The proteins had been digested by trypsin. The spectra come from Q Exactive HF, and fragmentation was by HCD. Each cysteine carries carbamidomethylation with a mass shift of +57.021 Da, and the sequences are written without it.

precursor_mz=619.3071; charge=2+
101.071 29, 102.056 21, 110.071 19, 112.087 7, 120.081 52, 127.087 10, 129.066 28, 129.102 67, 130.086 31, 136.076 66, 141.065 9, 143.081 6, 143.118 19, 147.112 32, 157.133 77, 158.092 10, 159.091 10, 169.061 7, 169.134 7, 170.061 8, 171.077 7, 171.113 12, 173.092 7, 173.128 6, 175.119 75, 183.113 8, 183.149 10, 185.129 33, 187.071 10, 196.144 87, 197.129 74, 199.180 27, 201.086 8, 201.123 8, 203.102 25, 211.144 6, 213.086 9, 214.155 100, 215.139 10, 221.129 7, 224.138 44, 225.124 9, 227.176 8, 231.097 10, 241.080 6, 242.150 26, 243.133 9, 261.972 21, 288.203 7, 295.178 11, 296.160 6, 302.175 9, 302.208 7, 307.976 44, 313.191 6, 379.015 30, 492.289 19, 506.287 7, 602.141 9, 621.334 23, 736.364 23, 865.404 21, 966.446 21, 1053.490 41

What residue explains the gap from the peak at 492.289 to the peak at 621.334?
The peaks are 129.045 apart, matching glutamate (E) with residue mass 129.043.

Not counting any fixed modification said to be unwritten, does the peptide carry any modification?
No.

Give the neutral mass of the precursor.
A neutral mass of 1236.600 Da follows from (m/z − 1.00728) × 2.

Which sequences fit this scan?
ALSTEDEGFLR
Probability: 0.99

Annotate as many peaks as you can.
Imm-E	102.056
Imm-R-NH3	112.087
Imm-F	120.081
a2	157.133
y1-NH3	158.092
y1	175.119
b2	185.129
y2	288.203
y4	492.289
y5	621.334
y6	736.364
y7	865.404
y8	966.446
y9	1053.490

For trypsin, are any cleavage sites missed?
Missed sites: 0.

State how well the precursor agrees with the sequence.
Taking 619.3066 as the calculated m/z, the error equals +0.8 ppm.

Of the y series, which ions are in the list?
y1, y2, y4, y5, y6, y7, y8 and y9.